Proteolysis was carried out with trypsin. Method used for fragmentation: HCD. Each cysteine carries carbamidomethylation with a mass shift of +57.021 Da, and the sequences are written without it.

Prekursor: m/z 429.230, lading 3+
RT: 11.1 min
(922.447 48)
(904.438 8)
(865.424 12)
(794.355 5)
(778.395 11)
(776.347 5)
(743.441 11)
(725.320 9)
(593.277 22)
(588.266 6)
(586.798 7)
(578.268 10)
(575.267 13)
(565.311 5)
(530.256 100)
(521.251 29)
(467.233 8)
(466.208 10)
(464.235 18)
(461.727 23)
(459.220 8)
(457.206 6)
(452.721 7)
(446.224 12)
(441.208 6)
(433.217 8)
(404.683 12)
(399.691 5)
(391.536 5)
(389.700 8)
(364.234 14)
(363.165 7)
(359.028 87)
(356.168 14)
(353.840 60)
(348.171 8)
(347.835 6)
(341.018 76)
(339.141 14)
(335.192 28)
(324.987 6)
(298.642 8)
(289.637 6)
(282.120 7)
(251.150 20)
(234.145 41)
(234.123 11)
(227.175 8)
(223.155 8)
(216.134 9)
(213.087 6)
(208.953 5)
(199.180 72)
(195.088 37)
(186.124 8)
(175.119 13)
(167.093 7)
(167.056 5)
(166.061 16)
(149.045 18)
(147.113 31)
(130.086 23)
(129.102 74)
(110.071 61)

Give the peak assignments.
y10++ 530.256; y1-H2O 129.102; a2 199.180; H immonium 110.071; y10+++ 353.840; y9 922.447; y2 234.145; internal HG 195.088; y1 147.113; y10-H2O++ 521.251; y3 335.192; y1-NH3 130.086; y9++ 461.727; y5 593.277; internal IH 251.150; y4 464.235; internal HGSG 339.141; b3 364.234; y5-H2O 575.267; y8 865.424; y4-H2O 446.224; y7 778.395; y2-H2O 216.134; y7++ 389.700; y9-H2O 904.438; internal GK 186.124; internal IH-CO 223.155; b2 227.175; y8++ 433.217; internal HGS 282.120; y11++ 586.798; y9-H2O++ 452.721; internal HG-CO 167.093; y11+++ 391.536; b6 565.311

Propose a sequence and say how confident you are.
LIHGSGKEETSK
Match probability: 0.99